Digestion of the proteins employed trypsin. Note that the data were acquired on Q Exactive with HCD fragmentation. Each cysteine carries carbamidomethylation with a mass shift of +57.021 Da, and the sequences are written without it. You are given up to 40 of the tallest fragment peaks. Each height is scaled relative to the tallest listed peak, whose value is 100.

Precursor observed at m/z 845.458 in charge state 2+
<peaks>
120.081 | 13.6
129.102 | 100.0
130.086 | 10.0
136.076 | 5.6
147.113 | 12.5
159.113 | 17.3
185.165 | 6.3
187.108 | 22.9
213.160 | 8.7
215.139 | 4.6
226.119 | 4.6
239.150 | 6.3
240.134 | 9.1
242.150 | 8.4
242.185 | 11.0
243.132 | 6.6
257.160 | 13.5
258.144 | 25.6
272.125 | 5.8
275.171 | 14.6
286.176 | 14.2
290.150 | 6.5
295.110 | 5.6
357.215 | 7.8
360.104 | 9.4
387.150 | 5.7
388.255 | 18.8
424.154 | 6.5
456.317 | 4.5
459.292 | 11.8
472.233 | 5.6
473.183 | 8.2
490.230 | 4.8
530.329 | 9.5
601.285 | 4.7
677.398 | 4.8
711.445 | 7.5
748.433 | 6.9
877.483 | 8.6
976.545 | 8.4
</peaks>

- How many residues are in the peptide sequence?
  Residue count: 15.

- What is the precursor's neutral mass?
  From (m/z − 1.00728) × 2 we get 1688.901 Da.

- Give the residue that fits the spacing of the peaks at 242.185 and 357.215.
  The two peaks differ by 115.030; this matches aspartate (D), residue mass 115.027.

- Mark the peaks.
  {"120.081": "immonium F", "129.102": "y1-18", "130.086": "y1-17", "147.113": "y1", "242.185": "b2", "257.160": "y2-18", "258.144": "y2-17", "275.171": "y2", "290.150": "internal AFA", "357.215": "b3", "360.104": "internal DDE", "388.255": "y3", "459.292": "y4", "530.329": "y5", "601.285": "b5", "677.398": "y6", "748.433": "y7", "877.483": "y8", "976.545": "y9"}

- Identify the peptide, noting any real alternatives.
  LKDDELVEAFAALQK
Estimated confidence: very high, 99%

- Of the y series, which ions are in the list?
  y1, y2, y3, y4, y5, y6, y7, y8 and y9.

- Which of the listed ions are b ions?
  b2, b3 and b5.

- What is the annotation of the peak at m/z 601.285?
  Identity of m/z 601.285: b5 - the first 5 residues (LKDDE), charge 1+.